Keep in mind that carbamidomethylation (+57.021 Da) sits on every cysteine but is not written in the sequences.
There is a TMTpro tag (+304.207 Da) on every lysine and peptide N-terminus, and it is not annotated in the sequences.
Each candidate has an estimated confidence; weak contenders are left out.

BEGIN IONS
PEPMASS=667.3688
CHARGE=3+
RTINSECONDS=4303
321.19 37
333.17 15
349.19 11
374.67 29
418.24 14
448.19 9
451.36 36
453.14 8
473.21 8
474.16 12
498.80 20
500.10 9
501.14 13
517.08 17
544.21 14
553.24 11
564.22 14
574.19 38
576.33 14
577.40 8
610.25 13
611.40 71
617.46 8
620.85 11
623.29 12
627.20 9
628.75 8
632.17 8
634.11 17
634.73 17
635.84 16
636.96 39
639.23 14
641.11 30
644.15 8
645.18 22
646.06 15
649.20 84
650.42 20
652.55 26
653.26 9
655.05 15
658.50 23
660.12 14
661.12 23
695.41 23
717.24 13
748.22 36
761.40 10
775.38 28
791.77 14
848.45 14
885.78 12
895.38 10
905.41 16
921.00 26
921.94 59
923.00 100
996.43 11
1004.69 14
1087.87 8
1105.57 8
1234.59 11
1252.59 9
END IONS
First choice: ILEGMGVTFHCK
Probability: 0.99
Other possibilities: none in contention
Molecular formula: C77[13C]14H148N18[15N]4O23S2; Intensity explained: 29%; Bonds covered: 9 of 11; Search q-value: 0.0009; Precursor neutral mass: 1999.085 Da; Residues whose order the peaks leave open: L2-G4
Fragment matches:
b_1+	418.24
y_1+	451.36
b_6++	453.14
y_5++	498.80
b_8++	553.24
y_2+	611.40
b_9++	627.20
a_3+	632.17
b_10++	695.41
b_4+	717.24
y_3+	748.22
b_11++	775.38
y_11++	791.77
b_5+	848.45
y_4+	895.38
b_6+	905.41
y_5+	996.43
b_7+	1004.69
b_8+	1105.57
b_9+	1252.59

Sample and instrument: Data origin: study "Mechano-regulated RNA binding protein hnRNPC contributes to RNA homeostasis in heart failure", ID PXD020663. Species sampled: Homo sapiens. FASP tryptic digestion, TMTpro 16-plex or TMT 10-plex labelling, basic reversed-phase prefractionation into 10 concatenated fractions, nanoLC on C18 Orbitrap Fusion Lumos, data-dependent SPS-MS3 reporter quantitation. The digesting enzyme was trypsin. Mass spectrometer Orbitrap Fusion Lumos, fragmentation CID. Fragment m/z values are accurate only to about 0.5.